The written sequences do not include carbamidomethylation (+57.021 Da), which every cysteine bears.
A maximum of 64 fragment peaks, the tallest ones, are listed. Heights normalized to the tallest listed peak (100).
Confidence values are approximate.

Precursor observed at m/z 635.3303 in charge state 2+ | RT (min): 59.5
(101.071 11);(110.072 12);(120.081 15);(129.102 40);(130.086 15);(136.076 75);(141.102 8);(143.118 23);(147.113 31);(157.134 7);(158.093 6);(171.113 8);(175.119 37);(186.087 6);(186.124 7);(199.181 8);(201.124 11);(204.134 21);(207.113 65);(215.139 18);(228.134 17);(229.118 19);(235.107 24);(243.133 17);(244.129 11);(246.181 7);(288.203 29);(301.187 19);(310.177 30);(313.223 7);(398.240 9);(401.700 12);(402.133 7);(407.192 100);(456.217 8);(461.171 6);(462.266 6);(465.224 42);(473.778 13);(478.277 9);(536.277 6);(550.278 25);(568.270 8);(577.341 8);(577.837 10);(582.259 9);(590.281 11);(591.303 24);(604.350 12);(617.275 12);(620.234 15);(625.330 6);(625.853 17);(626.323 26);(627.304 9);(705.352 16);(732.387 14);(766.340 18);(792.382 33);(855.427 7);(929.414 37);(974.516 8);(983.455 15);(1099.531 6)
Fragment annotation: 175.119 y1+; 462.266 y4+; 591.303 y5+; 705.352 y7+; 792.382 y8+; 465.224 y9++; 550.278 y11++; 171.113 b2+; 228.134 b3+; 478.277 b5+; 158.093 y1-NH3+; 456.217 y9-H2O++; 143.118 a2+; 626.323 p-H2O++; 110.072 imm H
Proposed sequence: GIGLHSGGESTVR
Probability: 99%
Molecular formula: C52H88N18O19
Matched intensity: 25%
Observed mass: 1268.646 Da

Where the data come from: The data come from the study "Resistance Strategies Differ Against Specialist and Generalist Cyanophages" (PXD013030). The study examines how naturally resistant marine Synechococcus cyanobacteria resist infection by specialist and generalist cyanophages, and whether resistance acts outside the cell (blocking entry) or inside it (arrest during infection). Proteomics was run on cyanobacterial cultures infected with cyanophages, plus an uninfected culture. enzyme=trypsin. Recorded with HCD fragmentation (instrument: Q Exactive).